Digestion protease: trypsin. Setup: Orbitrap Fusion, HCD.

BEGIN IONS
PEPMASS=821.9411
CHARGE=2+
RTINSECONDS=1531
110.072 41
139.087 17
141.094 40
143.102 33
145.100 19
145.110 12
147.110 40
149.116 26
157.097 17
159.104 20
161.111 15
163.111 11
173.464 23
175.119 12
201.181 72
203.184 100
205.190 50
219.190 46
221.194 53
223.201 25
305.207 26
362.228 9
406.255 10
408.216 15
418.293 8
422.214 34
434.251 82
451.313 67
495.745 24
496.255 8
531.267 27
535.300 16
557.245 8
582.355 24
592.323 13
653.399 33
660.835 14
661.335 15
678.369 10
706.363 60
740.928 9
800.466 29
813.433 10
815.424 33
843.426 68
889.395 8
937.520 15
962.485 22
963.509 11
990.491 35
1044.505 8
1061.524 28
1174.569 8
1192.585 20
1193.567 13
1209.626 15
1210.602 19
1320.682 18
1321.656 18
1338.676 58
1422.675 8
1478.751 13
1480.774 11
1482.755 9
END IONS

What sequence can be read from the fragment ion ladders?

At charge 2+, a precursor m/z of 821.9411 gives a neutral mass of 1641.868 Da.

y ladder (C-terminus first), start = water + proton (19.018):
y1 451.313: +432.295 = K(+304.21)
y2 582.355: +131.042 = M
y3 653.399: +71.044 = A
y4 800.466: +147.067 = F
y5 937.520: +137.054 = H
y? 1209.626: +272.106 = a gap of unknown composition
Final y -> MH+: 433.25 = E with the terminal +304.21

The b ladder begins at 1.007 (a proton) and is read from the N-terminus:
b1 434.251: +433.244 = E with the terminal +304.21
b2 535.300: +101.049 = T
b3 592.323: +57.023 = G
b4 706.363: +114.040 = N
b5 843.426: +137.063 = H
b6 990.491: +147.065 = F
b7 1061.524: +71.033 = A
Difference between MH+ less water and the last b ion: 563.34 = a gap consistent with K(+304.21) + M

The peptide in the match is [iTRAQ8plex]-ETGNHFAMK[iTRAQ8plex], at 1641.876 Da by calculation.

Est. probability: 99%
Explained peaks: immonium H 110.072; a1 406.255; b5^2 422.214; b1 434.251; y1 451.313; b6^2 495.745; b7^2 531.267; b2 535.300; y2 582.355; b3 592.323; y3 653.399; a4 678.369; b4 706.363; y4 800.466; prec-NH3^2 813.433; a5 815.424; b5 843.426; y5 937.520; b6 990.491; b7-NH3 1044.505; b7 1061.524; b8-H2O 1174.569; b8 1192.585; y8 1209.626